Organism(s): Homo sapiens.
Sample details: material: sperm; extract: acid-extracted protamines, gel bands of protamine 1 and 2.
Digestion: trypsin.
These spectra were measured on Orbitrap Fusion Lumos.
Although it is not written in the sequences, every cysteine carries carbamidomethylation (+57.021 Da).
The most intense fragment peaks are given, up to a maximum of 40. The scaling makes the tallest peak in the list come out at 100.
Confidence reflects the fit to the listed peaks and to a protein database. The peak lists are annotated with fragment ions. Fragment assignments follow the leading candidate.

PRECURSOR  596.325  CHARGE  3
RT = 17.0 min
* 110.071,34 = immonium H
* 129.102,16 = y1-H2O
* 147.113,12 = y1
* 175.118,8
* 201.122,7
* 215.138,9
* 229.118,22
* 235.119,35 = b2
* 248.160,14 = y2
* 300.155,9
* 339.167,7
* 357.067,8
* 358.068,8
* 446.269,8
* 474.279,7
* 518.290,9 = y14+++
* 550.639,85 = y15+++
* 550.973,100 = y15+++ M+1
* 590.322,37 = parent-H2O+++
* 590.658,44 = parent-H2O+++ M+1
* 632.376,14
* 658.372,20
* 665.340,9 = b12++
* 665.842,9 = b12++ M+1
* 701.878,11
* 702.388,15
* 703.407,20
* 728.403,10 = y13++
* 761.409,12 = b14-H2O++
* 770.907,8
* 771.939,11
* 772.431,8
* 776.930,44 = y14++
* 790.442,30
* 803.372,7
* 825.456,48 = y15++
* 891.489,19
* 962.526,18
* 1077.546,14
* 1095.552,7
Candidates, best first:
- HPPCLSQ[+0.9840]RPLAAPLTK (confidence 75%)